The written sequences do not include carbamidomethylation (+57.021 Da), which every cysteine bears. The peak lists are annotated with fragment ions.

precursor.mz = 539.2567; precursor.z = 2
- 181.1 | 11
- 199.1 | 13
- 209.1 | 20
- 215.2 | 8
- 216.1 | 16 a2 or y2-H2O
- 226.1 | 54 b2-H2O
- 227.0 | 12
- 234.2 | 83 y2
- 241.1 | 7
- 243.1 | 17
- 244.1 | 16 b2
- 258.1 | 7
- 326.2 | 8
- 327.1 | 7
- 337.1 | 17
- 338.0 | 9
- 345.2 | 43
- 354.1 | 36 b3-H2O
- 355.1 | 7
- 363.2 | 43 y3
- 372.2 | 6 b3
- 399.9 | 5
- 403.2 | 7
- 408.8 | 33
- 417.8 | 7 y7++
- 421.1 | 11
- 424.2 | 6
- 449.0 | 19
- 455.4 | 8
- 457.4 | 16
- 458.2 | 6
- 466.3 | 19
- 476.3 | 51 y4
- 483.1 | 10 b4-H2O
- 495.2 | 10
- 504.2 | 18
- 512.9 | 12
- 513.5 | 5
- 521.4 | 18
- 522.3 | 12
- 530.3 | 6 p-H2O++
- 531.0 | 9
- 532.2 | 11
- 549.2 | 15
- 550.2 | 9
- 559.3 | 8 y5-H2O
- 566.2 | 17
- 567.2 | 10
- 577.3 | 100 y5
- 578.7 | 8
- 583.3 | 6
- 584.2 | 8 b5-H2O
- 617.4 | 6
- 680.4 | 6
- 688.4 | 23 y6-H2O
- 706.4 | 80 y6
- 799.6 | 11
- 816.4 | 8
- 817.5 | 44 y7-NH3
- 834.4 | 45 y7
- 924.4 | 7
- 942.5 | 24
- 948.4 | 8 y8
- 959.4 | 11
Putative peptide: ENQETLESK, probability 99%
Mods: none
Calculated monoisotopic mass: 1076.4986 Da
Precursor mass error: +0.2 ppm
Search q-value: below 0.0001
Observed mass: 1076.499 Da
Order not fixed by the main ion series: S8-K9

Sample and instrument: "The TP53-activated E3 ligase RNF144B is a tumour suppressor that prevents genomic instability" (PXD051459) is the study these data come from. Sample from Mus musculus. Recorded for this sample: material: oncogene-expressing (E1A, HRas G12V) mouse embryonic fibroblasts; genotype: Rnf144b knockdown (shRNA); medium: DMEM with 10% FBS. The digest was prepared with trypsin. Instrument: Orbitrap Eclipse; fragmentation: HCD. Expect fragment mass errors of up to 0.5 m/z.